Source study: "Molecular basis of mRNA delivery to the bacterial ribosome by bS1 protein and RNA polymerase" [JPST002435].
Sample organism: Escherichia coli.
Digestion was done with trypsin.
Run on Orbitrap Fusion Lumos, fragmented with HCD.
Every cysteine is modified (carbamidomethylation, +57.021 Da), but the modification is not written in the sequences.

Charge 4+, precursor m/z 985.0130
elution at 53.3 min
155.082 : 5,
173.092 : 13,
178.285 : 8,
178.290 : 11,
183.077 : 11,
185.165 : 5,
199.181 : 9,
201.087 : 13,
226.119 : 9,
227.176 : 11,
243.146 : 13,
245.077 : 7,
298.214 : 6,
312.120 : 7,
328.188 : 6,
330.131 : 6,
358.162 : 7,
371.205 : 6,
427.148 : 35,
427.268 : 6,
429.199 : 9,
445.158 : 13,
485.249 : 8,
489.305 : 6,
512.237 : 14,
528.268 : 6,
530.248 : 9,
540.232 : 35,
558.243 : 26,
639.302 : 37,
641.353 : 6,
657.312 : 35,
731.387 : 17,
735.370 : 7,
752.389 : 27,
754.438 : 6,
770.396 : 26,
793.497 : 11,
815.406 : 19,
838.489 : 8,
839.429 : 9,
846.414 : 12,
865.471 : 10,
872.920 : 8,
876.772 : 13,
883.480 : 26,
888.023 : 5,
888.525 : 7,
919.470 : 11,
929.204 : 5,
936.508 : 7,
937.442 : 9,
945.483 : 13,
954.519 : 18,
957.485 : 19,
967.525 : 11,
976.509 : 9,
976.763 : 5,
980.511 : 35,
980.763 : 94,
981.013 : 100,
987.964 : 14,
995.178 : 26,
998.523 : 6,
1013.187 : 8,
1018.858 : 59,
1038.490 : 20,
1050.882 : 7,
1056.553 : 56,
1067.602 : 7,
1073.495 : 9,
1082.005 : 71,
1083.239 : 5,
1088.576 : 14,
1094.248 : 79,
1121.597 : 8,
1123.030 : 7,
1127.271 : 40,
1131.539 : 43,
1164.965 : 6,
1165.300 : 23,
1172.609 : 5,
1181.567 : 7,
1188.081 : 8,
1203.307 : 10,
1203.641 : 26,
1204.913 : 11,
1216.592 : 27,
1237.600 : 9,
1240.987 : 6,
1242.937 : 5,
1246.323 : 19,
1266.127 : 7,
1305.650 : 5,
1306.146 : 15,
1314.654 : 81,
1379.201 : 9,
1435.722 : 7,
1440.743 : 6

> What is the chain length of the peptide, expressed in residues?
Its length is 36 residues.

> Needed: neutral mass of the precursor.
Multiplying (m/z − 1.00728) by 4 gives a neutral mass of 3936.023 Da.

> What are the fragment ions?
173.092 a2, 183.077 b2-H2O, 199.181 int LI-CO, 201.087 b2, 227.176 int LI, 243.146 int NK, 245.077 int ED, 298.214 int LIA, 312.120 b3-H2O, 328.188 int DLV, 330.131 b3, 358.162 int EDL, 371.205 y3, 427.148 b4-H2O, 427.268 int ALNK, 429.199 int AEDL, 445.158 b4, 485.249 y4, 530.248 a5, 540.232 b5-H2O, 558.243 b5, 639.302 b6-H2O, 657.312 b6, 731.387 y6, 752.389 b7-H2O, 770.396 b7, 815.406 y14^2+, 838.489 b16^2+, 846.414 y7, 865.471 b8-H2O, 872.920 y15^2+, 876.772 y24^3+, 883.480 b8, 888.023 b17^2+, 888.525 b17^2+ isotope, 919.470 y25^3+, 936.508 b9-H2O, 937.442 y16^2+, 945.483 y8, 954.519 b9, 957.485 y26^3+, 980.511 p-H2O^4+, 980.763 p-NH3^4+, 981.013 p-NH3^4+ isotope, 987.964 y17^2+, 995.178 y27^3+, 1018.858 y28^3+, 1038.490 y18^2+, 1056.553 y29^3+, 1067.602 b10, 1073.495 y19-NH3^2+, 1082.005 y19^2+, 1094.248 y30^3+, 1123.030 y20-NH3^2+, 1127.271 y31^3+, 1131.539 y20^2+, 1164.965 y32^3+, 1165.300 y32^3+ isotope, 1172.609 y10, 1188.081 y21^2+, 1203.307 y33^3+, 1203.641 y33^3+ isotope, 1216.592 y22^2+, 1246.323 y34^3+, 1266.127 y23^2+, 1305.650 y24-H2O^2+, 1306.146 y24-NH3^2+, 1314.654 y24^2+, 1435.722 y26^2+

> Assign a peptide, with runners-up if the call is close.
EAEDLVLIALNKPVGIVSTTEDGERDNIVDFVNHSK
Est. probability: 0.99

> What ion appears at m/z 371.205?
The signal at m/z 371.205 corresponds to y3, namely the last 3 residues (HSK), charge 1+.